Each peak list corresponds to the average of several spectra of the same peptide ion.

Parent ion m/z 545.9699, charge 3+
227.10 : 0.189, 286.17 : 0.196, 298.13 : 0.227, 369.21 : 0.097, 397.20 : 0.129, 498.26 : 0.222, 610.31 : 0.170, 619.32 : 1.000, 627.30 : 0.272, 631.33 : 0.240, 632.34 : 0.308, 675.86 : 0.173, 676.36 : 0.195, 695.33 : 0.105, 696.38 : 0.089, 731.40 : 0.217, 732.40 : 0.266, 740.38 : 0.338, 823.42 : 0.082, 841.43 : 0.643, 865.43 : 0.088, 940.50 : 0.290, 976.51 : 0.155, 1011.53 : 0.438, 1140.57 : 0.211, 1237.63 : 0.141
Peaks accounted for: PE internal = 227.10; b3+ = 286.17; PEA internal = 298.13; PEAV internal = 397.20; y4+ = 498.26; y11-H2O++ = 610.31; y11++ = 619.32; y5+ = 627.30; y12++ = 675.86; y12++ isotope = 676.36; b7+ = 696.38; y13++ = 732.40; y6+ = 740.38; y7-H2O+ = 823.42; y7+ = 841.43; y8+ = 940.50; y9+ = 1011.53; y10+ = 1140.57; y11+ = 1237.63
Candidates, best first:
* TAIIPEAVTLEHVDK - 99%
Backbone bonds with an ion: 10 of 14 | Stretches of unproven order: T1-A2, H12-K15

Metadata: Organism(s): Zea mays. These are CID spectra.